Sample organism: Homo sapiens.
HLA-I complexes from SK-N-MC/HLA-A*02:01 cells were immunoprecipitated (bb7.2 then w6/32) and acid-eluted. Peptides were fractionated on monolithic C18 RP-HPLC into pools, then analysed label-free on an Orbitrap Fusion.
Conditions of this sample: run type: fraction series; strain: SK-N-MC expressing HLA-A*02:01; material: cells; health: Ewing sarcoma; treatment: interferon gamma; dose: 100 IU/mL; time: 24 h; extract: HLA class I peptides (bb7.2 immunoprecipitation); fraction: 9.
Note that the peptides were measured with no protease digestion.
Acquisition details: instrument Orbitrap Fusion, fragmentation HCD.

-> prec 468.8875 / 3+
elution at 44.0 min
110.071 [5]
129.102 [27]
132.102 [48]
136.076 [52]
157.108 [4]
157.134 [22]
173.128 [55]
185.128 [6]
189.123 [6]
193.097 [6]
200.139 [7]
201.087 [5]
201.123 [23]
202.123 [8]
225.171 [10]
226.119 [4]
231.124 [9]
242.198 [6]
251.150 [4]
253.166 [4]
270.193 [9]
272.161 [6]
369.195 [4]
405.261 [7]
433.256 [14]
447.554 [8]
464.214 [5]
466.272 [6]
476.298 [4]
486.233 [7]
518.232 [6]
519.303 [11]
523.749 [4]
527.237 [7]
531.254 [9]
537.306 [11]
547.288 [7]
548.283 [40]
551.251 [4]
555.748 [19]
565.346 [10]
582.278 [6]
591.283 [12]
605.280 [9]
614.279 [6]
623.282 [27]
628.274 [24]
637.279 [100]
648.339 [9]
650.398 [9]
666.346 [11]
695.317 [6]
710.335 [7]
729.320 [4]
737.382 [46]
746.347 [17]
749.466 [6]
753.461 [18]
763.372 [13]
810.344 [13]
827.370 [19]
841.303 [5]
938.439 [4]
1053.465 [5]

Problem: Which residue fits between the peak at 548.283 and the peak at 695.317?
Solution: A difference of 147.034 is observed; it matches methionine (M) with oxidation, residue mass 147.035.

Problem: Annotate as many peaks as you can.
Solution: 132.102 y1+, 710.335 y6+, 270.193 b2+, 433.256 b3+, 548.283 b4+, 695.317 b5+, 810.344 b6+, 938.439 b7+, 1053.465 b8+, 527.237 b8++, 555.748 b9++, 637.279 b10++, 253.166 b2-NH3+, 531.254 b4-NH3+, 746.347 b6-CH4SO+, 518.232 b8-H2O++, 628.274 b10-H2O++, 242.198 a2+, 405.261 a3+, 447.554 precursor-CH4SO+++, 464.214 int KDGY, 136.076 imm(Y)

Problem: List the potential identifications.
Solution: RIYDM(+15.99)DKDGYI (prob. 99%)
Apparently also in the isolation window: AISKHLVGL [z=2] - 185.128 b2+, 189.123 y2+, 272.161 b3+, 650.398 b6+, 749.466 b7+, 753.461 y7+